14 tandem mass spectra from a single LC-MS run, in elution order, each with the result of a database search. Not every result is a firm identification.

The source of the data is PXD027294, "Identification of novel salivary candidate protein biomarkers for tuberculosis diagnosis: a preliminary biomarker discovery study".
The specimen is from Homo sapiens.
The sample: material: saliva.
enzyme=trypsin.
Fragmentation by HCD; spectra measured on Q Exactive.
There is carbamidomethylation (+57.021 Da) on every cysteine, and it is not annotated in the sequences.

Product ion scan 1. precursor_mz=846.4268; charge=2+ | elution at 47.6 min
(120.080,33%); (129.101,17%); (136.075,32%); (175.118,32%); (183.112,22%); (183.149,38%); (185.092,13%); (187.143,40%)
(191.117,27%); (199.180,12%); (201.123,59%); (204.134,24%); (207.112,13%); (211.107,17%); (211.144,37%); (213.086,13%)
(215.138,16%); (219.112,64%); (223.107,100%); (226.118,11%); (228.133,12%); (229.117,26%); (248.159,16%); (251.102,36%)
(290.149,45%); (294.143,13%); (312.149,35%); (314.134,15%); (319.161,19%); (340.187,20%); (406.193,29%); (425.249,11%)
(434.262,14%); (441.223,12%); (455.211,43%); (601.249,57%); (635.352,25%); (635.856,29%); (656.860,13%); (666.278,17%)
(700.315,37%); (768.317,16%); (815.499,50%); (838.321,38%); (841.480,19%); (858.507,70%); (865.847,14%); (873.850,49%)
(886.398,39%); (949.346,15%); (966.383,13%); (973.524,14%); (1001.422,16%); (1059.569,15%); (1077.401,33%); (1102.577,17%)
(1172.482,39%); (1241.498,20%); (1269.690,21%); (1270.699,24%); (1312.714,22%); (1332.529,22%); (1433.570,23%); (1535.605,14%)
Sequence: SYEPLEDPGVK[Carbamyl]SVTK
Confidence: 90%
Next best: -
Mods: carbamylation on K11 | Monoisotopic mass: 1690.8414 Da | Error: -1.4 ppm | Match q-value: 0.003 | Protein match: Transaldolase (TALDO1, P37837)
Peak annotations: 129.10 -> y1-18, 136.08 -> Y immonium, 223.11 -> a2, 248.16 -> y2, 251.10 -> b2, 340.19 -> internal EPL, 425.25 -> internal PGVK[Carbamyl], 434.26 -> y4, 656.86 -> y12(2+), 841.48 -> y8-17, 858.51 -> y8, 973.52 -> y9, 1102.58 -> y10, 1312.71 -> y12

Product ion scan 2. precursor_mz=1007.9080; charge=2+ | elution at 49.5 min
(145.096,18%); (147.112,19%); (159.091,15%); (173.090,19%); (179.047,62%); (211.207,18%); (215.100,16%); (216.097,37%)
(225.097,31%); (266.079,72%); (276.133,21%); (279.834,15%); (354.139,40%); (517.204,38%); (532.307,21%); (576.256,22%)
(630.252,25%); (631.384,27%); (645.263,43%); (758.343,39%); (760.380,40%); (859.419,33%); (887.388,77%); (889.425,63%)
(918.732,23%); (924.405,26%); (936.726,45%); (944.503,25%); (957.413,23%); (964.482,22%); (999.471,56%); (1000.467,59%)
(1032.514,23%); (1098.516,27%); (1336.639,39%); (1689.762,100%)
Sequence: SHEYQLESWADSQTSSC
Confidence: 99%
Next best: -
Mods: only the fixed ones | Monoisotopic mass: 2013.8010 Da | Error: +0.2 ppm | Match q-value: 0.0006 | Protein match: Alpha-2-macroglobulin-like protein 1 (A2ML1, A8K2U0) | Termini: one end was not made by the enzyme
Peak annotations: 159.09 -> W immonium, 179.05 -> y1, 225.10 -> b2, 266.08 -> y2, 354.14 -> b3, 517.20 -> b4, 645.26 -> b5, 758.34 -> b6, 887.39 -> b7

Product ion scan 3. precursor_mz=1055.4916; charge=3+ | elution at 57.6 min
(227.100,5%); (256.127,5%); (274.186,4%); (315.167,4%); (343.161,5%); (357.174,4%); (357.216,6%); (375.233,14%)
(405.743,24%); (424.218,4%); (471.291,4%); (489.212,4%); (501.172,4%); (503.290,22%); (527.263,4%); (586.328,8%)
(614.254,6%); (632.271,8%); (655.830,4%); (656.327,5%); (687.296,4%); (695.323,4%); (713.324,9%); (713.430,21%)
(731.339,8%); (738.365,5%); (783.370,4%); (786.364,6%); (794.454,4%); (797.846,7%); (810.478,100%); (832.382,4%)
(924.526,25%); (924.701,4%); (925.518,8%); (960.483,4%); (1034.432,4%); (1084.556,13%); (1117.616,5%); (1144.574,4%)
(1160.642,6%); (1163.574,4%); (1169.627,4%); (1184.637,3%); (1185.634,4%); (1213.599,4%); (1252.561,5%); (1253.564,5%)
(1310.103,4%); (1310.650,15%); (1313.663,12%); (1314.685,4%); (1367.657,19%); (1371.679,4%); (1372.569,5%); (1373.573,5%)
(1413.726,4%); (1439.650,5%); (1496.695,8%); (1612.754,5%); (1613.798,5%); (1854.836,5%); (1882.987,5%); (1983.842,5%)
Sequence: SAM[Oxidation]STATVTVNVEDQDEGPECNPPIQTVR as its M+3 isotope
Confidence: 85%
Next best: something else 15%
Mods: oxidation on M3 | Monoisotopic mass: 3160.4289 Da | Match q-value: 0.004 | Protein match: Desmocollin-2 (DSC2, Q02487)
Peak annotations: 227.10 -> internal PE, 274.19 -> y2, 315.17 -> internal TVN, 343.16 -> internal NVE, 357.22 -> y6(2+), 375.23 -> y3, 405.74 -> y7(2+), 501.17 -> internal PECN, 503.29 -> y4, 655.83 -> y11(2+), 656.33 -> y11(2+) 13C, 713.43 -> y6, 797.85 -> y14-17(2+), 810.48 -> y7, 924.53 -> y8, 1084.56 -> y9, 1213.60 -> y10, 1310.65 -> y11, 1367.66 -> y12, 1496.70 -> y13, 1854.84 -> y16, 1983.84 -> y17

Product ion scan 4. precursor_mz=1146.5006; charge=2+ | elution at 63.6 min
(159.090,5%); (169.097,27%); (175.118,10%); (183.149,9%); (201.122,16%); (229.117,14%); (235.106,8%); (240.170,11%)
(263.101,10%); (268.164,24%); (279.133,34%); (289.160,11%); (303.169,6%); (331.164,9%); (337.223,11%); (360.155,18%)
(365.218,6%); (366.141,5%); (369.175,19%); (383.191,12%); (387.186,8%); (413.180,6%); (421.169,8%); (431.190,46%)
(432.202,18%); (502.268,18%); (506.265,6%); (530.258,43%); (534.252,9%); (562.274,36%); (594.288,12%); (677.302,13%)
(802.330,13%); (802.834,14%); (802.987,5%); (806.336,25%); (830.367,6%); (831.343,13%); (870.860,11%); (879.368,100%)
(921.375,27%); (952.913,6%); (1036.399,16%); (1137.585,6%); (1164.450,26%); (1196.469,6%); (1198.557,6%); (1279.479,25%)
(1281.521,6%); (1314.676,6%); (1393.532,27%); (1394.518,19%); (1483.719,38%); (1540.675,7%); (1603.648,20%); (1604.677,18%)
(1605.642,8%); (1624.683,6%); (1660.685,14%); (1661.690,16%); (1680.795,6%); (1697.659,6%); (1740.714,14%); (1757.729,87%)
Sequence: DLTGFPGPLNDQDN[Deamidated]EDCINR as its M+1 isotope
Confidence: 90%
Next best: -
Mods: deamidation on N14 | Monoisotopic mass: 2289.9808 Da | Protein match: Alpha-2-macroglobulin (A2M, P01023)
Peak annotations: 175.12 -> y1, 201.12 -> a2, 229.12 -> b2, 268.16 -> internal GPL, 289.16 -> y2, 365.22 -> internal PGPL, 369.18 -> b4-18, 387.19 -> b4, 534.25 -> b5, 562.27 -> y4, 594.29 -> internal PGPLND, 677.30 -> y5, 802.33 -> y13(2+), 802.83 -> y13(2+) 13C, 806.34 -> y6, 870.86 -> y15-17(2+), 879.37 -> y15(2+), 921.38 -> y7, 952.91 -> y16(2+), 1036.40 -> y8, 1164.45 -> y9, 1279.48 -> y10, 1393.53 -> y11, 1603.65 -> y13, 1660.69 -> y14, 1661.69 -> y14 13C, 1740.71 -> y15-17, 1757.73 -> y15

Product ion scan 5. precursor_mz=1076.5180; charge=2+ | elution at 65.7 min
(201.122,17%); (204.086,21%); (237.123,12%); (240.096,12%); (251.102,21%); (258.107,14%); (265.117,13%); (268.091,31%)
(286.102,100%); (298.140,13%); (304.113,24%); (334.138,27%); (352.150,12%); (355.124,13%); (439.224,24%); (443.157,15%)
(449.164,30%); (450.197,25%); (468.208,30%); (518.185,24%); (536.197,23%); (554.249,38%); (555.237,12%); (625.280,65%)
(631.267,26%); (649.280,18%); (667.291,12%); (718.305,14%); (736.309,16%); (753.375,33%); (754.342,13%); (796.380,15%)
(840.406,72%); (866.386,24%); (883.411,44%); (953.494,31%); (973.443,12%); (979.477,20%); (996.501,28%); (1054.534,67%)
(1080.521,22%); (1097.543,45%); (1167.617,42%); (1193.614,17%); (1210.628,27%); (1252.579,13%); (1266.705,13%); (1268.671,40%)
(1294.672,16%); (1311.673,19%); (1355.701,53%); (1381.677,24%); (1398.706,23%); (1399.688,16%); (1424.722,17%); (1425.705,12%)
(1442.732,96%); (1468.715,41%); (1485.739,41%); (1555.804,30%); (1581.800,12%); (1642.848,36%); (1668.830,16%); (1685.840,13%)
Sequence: DSTYSLSSTLTLSK[Carbamyl]ADYEK
Confidence: 90%
Next best: -
Mods: carbamylation on K14 | Monoisotopic mass: 2151.0219 Da | Error: -0.2 ppm | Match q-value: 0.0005
Peak annotations: 201.12 -> internal SL, 237.12 -> internal TY-28, 251.10 -> internal YS, 265.12 -> internal TY, 286.10 -> b3-18, 304.11 -> b3, 334.14 -> internal STY-18, 352.15 -> internal STY, 449.16 -> b4-18, 536.20 -> b5-18, 554.25 -> y4, 625.28 -> y5, 649.28 -> b6-18, 667.29 -> b6, 736.31 -> b7-18, 796.38 -> y6, 866.39 -> y7-17, 883.41 -> y7, 979.48 -> y8-17, 996.50 -> y8, 1080.52 -> y9-17, 1097.54 -> y9, 1210.63 -> y10, 1311.67 -> y11, 1381.68 -> y12-17, 1398.71 -> y12, 1468.72 -> y13-17, 1485.74 -> y13, 1581.80 -> y14-17, 1668.83 -> y15-17, 1685.84 -> y15

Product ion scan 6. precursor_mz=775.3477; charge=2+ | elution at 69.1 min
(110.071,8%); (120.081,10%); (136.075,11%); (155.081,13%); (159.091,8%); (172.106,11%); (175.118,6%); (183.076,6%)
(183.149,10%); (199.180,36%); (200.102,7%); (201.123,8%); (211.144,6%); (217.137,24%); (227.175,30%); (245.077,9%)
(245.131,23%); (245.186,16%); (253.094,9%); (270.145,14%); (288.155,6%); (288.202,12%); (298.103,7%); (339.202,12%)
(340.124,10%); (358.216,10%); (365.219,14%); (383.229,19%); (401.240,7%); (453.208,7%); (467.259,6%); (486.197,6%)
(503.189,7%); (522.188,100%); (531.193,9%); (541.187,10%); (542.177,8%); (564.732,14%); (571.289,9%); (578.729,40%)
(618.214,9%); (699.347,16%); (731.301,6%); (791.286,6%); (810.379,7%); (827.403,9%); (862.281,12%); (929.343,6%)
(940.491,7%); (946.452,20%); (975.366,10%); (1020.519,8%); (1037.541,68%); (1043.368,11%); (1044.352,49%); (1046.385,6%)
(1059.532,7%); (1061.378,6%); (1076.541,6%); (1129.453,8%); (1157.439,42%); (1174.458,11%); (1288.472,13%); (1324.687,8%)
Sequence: QADEDYSHDLMLL
Confidence: 75%
Next best: something else 25%
Peak annotations: 110.07 -> H immonium, 136.08 -> Y immonium, 172.11 -> a2, 183.08 -> b2-17, 200.10 -> b2, 217.14 -> internal LM-28, 227.18 -> y2-18, 245.08 -> internal DE, 245.13 -> internal LM, 245.19 -> y2, 253.09 -> internal HD, 298.10 -> b3-17, 340.12 -> internal SHD, 358.22 -> y3-18, 453.21 -> internal SHDL, 503.19 -> internal DYSH, 522.19 -> b9-18(2+), 531.19 -> b9(2+), 541.19 -> b5-18, 542.18 -> b5-17, 578.73 -> b10-18(2+), 791.29 -> b7-18, 1043.37 -> b9-18, 1044.35 -> b9-17, 1061.38 -> b9, 1157.44 -> b10-17, 1174.46 -> b10, 1288.47 -> b11-17

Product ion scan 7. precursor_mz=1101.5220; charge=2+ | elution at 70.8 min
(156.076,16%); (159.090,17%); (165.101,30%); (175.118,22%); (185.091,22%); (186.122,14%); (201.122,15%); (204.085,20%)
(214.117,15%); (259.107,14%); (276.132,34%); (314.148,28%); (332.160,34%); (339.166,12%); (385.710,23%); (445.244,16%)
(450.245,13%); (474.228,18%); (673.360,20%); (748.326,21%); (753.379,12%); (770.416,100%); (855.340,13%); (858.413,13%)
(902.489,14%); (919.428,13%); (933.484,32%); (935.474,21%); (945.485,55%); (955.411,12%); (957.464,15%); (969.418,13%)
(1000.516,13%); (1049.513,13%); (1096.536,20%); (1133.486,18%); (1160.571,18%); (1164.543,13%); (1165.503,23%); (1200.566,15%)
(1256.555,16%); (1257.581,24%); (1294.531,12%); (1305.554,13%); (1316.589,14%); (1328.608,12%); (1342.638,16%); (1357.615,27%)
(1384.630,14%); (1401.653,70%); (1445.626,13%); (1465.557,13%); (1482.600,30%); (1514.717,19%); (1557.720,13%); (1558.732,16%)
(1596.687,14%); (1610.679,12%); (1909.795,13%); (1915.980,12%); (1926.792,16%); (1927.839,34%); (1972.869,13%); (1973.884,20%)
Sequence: WMAGNQLPSGCYANVGNLLH
Confidence: 70%
Next best: something else 30%
Peak annotations: 156.08 -> y1, 159.09 -> W immonium, 1000.52 -> y9, 1384.63 -> y13-17, 1401.65 -> y13, 1514.72 -> y14

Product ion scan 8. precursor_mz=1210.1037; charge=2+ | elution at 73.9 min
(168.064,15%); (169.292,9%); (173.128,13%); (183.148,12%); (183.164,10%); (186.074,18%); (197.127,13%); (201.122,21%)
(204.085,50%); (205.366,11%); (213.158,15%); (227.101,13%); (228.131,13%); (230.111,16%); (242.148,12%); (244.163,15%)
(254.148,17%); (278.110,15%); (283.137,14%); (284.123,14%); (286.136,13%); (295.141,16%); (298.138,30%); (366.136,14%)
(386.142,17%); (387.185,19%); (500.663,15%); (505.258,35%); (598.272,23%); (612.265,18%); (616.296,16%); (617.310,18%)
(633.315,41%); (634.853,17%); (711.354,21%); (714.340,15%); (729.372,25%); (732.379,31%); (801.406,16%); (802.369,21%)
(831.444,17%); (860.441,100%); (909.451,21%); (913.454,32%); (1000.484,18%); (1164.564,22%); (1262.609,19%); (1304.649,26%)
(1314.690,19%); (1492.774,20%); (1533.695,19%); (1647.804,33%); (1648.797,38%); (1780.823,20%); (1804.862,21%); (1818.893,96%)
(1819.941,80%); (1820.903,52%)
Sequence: DTVATQLSEAVDATRGAVQSGVDK as its M+1 isotope
Confidence: 90%
Next best: -
Mods: none | Monoisotopic mass: 2417.2034 Da | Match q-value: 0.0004 | Protein match: Perilipin-3 (PLIN3, O60664)
Peak annotations: 228.13 -> internal GAV, 286.14 -> internal AVD, 298.14 -> b3-18, 387.19 -> b4, 505.26 -> y5, 633.32 -> y6, 729.37 -> b7, 732.38 -> y7, 860.44 -> y9

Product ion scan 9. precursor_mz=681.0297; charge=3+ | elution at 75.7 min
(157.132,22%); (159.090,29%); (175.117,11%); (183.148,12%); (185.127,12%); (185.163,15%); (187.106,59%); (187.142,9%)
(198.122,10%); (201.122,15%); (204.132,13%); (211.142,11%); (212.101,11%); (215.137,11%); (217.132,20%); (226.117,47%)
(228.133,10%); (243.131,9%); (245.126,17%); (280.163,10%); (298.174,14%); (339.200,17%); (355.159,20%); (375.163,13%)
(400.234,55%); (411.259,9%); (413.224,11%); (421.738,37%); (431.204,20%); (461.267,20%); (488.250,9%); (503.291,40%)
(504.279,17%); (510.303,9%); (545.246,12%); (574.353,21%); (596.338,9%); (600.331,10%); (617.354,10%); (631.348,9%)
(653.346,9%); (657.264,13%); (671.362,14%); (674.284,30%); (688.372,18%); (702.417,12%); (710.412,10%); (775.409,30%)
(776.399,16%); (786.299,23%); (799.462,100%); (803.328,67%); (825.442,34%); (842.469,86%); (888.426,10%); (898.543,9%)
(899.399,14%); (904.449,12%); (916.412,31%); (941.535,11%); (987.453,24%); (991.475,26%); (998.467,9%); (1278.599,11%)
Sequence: ALPFWNEEIVPQIK[Carbamyl]EGK
Confidence: 20%
Next best: ALPFWNEEIVPQIKEGK[Carbamyl] 15%; something else 65%
The site of the modification is ambiguous.
Peak annotations, taking the likeliest candidate: 157.13 -> a2, 159.09 -> W immonium, 185.13 -> b2, 187.11 -> y2-17, 204.13 -> y2, 339.20 -> internal PQI, 413.22 -> y7-17(2+), 421.74 -> y7(2+), 431.20 -> internal PFW, 504.28 -> y4, 510.30 -> internal PQIK[Carbamyl], 545.25 -> internal PFWN, 600.33 -> y5-17, 617.35 -> y5, 803.33 -> internal PFWNEE, 825.44 -> y7-17, 842.47 -> y7, 941.54 -> y8, 987.45 -> b8

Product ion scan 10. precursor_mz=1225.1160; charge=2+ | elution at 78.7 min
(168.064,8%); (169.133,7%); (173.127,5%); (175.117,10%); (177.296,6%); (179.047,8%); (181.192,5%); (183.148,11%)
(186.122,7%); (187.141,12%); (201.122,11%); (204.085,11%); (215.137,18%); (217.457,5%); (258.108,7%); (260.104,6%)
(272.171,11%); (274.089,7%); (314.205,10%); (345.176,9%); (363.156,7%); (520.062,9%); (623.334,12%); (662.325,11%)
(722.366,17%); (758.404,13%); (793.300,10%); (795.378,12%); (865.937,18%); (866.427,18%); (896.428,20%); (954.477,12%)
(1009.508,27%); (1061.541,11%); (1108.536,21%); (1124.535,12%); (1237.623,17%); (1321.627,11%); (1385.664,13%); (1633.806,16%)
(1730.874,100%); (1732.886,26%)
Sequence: TLVCSSAPGPLELDLTGDLESFK
Confidence: 90%
Next best: -
Mods: only the fixed ones | Monoisotopic mass: 2448.2094 Da | Error: +3.3 ppm | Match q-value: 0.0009 | Protein match: Rho GDP-dissociation inhibitor 1 (ARHGDIA, P52565) | Termini: one end was not made by the enzyme
Peak annotations: 187.14 -> a2, 215.14 -> b2, 260.10 -> internal VC, 314.21 -> b3, 623.33 -> y5, 795.38 -> y7, 865.94 -> y16(2+), 896.43 -> y8, 1009.51 -> y9, 1124.54 -> y10, 1237.62 -> y11, 1633.81 -> y15, 1730.87 -> y16

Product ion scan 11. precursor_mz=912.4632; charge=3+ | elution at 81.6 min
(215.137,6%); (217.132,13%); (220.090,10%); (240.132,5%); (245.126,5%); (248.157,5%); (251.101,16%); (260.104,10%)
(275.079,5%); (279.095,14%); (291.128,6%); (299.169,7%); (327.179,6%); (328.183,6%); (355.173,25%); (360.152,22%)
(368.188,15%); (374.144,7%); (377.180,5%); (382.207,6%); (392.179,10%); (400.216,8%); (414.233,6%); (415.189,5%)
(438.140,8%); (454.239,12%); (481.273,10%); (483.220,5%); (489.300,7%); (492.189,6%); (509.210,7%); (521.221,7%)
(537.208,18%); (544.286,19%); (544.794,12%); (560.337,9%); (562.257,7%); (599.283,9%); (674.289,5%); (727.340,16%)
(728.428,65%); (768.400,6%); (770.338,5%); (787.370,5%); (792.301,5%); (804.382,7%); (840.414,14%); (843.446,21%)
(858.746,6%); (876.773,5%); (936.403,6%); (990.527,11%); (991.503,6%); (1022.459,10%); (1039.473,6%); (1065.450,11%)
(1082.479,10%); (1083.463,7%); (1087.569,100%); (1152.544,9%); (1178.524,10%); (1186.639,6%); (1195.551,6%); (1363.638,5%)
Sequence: DYIEFNK[Carbamyl]EIPAWVPFDPAAQITK
Confidence: 85%
Next best: something else 15%
Mods: carbamylation on K7 | Monoisotopic mass: 2734.3643 Da | Error: +1.3 ppm | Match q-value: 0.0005 | Protein match: Zinc-alpha-2-glycoprotein (AZGP1, P25311)
Peak annotations: 215.14 -> internal IT, 217.13 -> internal PF-28, 240.13 -> internal PAA, 245.13 -> internal PF, 248.16 -> y2, 251.10 -> a2, 279.10 -> b2, 355.17 -> internal PAW, 360.15 -> internal PFD, 368.19 -> internal PAAQ, 392.18 -> b3, 414.23 -> internal K[Carbamyl]EI, 415.19 -> internal NK[Carbamyl]E, 454.24 -> internal PAWV, 481.27 -> internal PAAQI, 489.30 -> y4, 521.22 -> b4, 544.29 -> y10(2+), 560.34 -> y5, 562.26 -> internal EFNK[Carbamyl], 728.43 -> y7, 843.45 -> y8, 936.40 -> b7-17, 990.53 -> y9, 1065.45 -> b8-17, 1082.48 -> b8, 1087.57 -> y10, 1178.52 -> b9-17, 1186.64 -> y11, 1195.55 -> b9, 1363.64 -> b11

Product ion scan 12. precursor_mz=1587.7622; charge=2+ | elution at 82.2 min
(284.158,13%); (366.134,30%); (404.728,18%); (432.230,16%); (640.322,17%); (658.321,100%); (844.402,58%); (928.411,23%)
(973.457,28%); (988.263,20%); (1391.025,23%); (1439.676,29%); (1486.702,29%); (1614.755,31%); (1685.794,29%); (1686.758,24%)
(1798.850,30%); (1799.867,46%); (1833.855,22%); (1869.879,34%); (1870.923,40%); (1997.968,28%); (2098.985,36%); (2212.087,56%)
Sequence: GMDLEETSVLTQALAQSGQQLEWPEAWR as its M+1 isotope
Confidence: 90%
Next best: -
Mods: none | Monoisotopic mass: 3172.5135 Da | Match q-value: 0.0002 | Protein match: Thymidine phosphorylase (TYMP, P19971)
Peak annotations: 432.23 -> y3, 640.32 -> y5-18, 658.32 -> y5, 844.40 -> y6, 973.46 -> y7, 1486.70 -> y12, 1614.76 -> y13, 1685.79 -> y14, 1798.85 -> y15, 1799.87 -> y15 13C, 1869.88 -> y16, 1997.97 -> y17, 2098.99 -> y18, 2212.09 -> y19

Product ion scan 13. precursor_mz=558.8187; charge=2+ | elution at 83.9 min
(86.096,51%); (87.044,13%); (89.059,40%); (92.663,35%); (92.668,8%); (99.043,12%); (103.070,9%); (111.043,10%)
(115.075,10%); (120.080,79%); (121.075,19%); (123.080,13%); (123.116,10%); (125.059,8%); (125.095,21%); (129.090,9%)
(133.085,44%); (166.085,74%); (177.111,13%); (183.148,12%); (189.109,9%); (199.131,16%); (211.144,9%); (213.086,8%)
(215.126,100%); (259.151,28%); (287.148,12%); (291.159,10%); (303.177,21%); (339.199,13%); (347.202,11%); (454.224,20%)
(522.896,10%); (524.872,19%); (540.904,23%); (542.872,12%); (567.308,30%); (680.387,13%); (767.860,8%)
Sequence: LPIQDILSAF
Confidence: 65%
Next best: something else 35%
Peak annotations: 86.10 -> L/I immonium, 120.08 -> F immonium, 166.09 -> y1, 183.15 -> a2, 211.14 -> b2, 567.31 -> b5, 680.39 -> b6

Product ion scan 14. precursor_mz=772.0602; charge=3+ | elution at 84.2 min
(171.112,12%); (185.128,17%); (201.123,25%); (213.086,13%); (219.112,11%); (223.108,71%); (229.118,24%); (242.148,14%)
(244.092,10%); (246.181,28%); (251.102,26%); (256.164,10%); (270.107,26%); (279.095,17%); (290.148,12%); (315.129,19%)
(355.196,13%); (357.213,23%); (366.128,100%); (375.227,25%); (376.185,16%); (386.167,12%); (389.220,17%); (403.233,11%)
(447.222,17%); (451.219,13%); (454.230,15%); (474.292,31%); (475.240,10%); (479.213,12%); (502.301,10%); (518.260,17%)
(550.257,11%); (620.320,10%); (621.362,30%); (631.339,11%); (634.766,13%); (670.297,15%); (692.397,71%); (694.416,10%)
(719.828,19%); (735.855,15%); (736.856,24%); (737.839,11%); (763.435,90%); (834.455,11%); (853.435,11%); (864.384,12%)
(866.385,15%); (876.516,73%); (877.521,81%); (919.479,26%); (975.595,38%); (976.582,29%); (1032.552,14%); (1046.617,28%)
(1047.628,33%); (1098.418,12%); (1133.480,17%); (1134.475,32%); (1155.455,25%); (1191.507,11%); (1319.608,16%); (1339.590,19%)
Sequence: SYDIAQDAPDGLAVLAAFVEVK with a sodium ion in place of a proton (+21.982 Da) (unlocalised)
Confidence: 90%
Next best: -
Protein match: Carbonic anhydrase 6 (CA6, P23280)
Peak annotations: 171.11 -> internal GL, 185.13 -> internal IA, 201.12 -> internal DI-28, 219.11 -> internal AF, 223.11 -> a2, 229.12 -> internal DI, 242.15 -> internal GLA, 244.09 -> internal QD, 246.18 -> y2, 251.10 -> b2, 256.16 -> internal LAA, 279.10 -> internal YD, 290.15 -> internal AAF, 315.13 -> internal AQD, 357.21 -> y3-18, 366.13 -> b3, 375.23 -> y3, 376.19 -> internal FVE, 386.17 -> internal AQDA, 389.22 -> internal AAFV, 403.23 -> internal LAAF, 447.22 -> internal AFVE, 451.22 -> a4, 474.29 -> y4, 479.21 -> b4, 550.26 -> b5, 621.36 -> y5, 692.40 -> y6, 763.44 -> y7, 864.38 -> b8, 876.52 -> y8, 877.52 -> y8 13C, 975.60 -> y9, 1032.55 -> y20(2+), 1046.62 -> y10, 1047.63 -> y10 13C, 1098.42 -> b10, 1155.46 -> b11, 1339.59 -> b13